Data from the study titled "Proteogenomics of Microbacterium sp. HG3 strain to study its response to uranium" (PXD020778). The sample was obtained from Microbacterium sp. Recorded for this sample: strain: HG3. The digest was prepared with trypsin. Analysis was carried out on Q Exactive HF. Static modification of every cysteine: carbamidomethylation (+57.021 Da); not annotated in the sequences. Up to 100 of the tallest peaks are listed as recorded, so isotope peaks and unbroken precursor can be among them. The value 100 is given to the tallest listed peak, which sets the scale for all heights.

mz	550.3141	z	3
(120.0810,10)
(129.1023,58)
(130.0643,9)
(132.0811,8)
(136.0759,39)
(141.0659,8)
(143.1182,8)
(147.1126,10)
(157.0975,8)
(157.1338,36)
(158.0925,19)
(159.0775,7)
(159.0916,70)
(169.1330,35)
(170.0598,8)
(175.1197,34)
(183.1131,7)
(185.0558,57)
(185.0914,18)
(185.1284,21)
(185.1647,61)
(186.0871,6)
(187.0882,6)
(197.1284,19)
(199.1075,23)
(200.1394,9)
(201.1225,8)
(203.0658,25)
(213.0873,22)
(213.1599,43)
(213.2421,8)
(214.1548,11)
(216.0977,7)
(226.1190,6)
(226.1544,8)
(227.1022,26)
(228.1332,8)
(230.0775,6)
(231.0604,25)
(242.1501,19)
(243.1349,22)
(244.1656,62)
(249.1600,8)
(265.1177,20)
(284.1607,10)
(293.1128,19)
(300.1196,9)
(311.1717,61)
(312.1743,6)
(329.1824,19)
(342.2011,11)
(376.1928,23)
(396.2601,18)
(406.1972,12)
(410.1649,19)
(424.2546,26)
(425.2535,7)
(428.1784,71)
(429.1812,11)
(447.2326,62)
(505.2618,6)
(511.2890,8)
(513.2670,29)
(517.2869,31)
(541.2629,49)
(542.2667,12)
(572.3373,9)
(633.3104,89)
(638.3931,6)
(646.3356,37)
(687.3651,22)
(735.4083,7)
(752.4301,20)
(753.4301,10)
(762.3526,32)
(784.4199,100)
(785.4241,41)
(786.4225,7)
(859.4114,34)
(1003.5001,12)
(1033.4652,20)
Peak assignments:
y1 +K 147.1126
y2 +P 244.1656
y5 +SQI 572.3373
y6 +D 687.3651
y7 +P 784.4199
b2 +IA 185.1284
b3 +G 242.1501
b7 638.3931
b8 +N 752.4301
y1-H2O 129.1023
y2-H2O 226.1544
b5-H2O 424.2546
b8-NH3 735.4083
a2 157.1338
a3 214.1548
b8+i 753.4301
y7+i 785.4241
y7+2i 786.4225
Putative peptide: IAGLSPVNIPDSQIPK
Chance of being right: 95%
Error: +0.5 ppm
Bond coverage: 9 of 15
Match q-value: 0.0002
Measured neutral mass: 1647.920 Da
Order not fixed by the main ion series: I1-A2, L4-V7, S12-I14
Likely co-fragmented peptide: VLEYLSSPEWANSR/3 at m/z 550.94, with y1 175.1197, b2 213.1599, b3 342.2011, y3 376.1928, y4 447.2326, b4 505.2618, y5 633.3104, y6 762.3526, y7 859.4114, y9 1033.4652